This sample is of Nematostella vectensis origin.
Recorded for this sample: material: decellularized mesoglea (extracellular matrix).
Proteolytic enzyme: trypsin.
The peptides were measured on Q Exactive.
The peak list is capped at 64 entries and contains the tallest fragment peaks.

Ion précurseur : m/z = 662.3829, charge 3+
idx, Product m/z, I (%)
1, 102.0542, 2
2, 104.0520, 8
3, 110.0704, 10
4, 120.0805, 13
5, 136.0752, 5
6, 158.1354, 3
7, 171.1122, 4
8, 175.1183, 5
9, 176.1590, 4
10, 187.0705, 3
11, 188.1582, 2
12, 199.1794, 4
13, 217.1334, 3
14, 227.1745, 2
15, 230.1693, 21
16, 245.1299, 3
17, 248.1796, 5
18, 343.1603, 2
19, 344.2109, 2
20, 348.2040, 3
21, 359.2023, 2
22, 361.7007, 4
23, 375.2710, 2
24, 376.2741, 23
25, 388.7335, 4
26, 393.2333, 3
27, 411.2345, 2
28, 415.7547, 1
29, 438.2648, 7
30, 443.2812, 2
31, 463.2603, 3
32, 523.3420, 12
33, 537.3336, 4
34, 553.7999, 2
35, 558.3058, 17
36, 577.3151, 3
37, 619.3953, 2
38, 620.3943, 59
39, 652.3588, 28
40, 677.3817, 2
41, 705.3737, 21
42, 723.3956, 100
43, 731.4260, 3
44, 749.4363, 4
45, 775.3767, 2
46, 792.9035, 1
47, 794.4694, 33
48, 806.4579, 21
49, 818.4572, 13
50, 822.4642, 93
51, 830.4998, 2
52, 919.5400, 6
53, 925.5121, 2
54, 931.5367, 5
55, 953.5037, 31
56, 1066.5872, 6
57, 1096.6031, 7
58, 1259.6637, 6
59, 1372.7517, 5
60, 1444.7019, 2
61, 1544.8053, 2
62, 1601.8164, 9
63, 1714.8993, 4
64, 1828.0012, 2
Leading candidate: [+229.1629]-AHVDAVMILGEPFK[+229.1629]
Estimated confidence: very strong, 99%
Elemental formula: C86[13C]8H151N19[15N]2O23S | Precursor mass error: +2.4 ppm | Share of listed intensity explained: 75% | Backbone bonds with an ion: 12 of 13 | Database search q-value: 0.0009 | Taxon: Nematostella vectensis
Assigned peaks: [(376.27, "y1"), (523.34, "y2"), (620.39, "y3"), (749.44, "y4"), (806.46, "y5"), (919.54, "y6"), (438.26, "b2"), (537.33, "b3"), (652.36, "b4"), (723.40, "b5"), (822.46, "b6"), (953.50, "b7"), (1066.59, "b8"), (731.43, "y4-H2O"), (794.47, "a6"), (925.51, "a7"), (171.11, "internal AV"), (187.07, "internal DA"), (199.18, "internal IL-CO"), (227.17, "internal IL"), (245.13, "internal MI"), (102.05, "Imm-E"), (104.05, "Imm-M"), (110.07, "Imm-H"), (120.08, "Imm-F"), (230.17, "cleaved tag")]